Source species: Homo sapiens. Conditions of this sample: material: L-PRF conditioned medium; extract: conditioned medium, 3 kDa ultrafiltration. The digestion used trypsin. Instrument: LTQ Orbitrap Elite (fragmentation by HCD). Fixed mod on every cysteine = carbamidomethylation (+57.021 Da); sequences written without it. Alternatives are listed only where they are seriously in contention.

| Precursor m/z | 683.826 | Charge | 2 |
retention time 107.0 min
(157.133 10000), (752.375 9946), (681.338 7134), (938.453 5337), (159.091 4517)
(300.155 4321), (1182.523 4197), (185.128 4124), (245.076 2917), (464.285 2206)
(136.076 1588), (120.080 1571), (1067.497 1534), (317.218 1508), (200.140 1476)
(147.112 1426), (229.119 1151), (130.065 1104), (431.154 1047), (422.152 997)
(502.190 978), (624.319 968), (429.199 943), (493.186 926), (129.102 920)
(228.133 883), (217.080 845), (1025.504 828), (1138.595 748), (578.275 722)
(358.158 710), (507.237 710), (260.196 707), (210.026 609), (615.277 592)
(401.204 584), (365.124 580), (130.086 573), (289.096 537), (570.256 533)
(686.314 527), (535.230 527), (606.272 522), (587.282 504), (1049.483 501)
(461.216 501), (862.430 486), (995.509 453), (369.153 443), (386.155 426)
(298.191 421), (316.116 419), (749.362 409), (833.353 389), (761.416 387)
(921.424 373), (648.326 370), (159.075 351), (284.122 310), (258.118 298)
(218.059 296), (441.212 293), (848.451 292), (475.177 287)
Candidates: {"ALDEWAGCFGIK": 0.99}
Modified residues: only the fixed ones | Formula: C62H91N15O18S | Matched intensity: 82% | Backbone bonds with an ion: 10 of 11 | Protein match: SPARC (SPARC, P09486) | Protein positions: 282-293 | Species: Homo sapiens | Precursor neutral mass: 1365.637 Da | Stretches of unproven order: A1-L2
Labelled peaks: 120.080: immonium F | 129.102: y1-18 | 130.086: y1-17 | 147.112: y1 | 157.133: a2 | 159.091: immonium W | 185.128: b2 | 217.080: internal DE-28 | 218.059: internal GC | 229.119: internal LD | 245.076: internal DE | 260.196: y2 | 289.096: internal AGC | 300.155: b3 | 317.218: y3 | 358.158: internal LDE | 365.124: internal GCF | 401.204: a4 | 422.152: internal GCFG | 429.199: b4 | 431.154: internal DEW | 461.216: y8-17^2 | 464.285: y4 | 475.177: internal WAGC | 502.190: internal DEWA | 587.282: a5 | 615.277: b5 | 624.319: y5 | 681.338: y6 | 686.314: b6 | 752.375: y7 | 921.424: y8-17 | 938.453: y8 | 1049.483: y9-18 | 1067.497: y9 | 1182.523: y10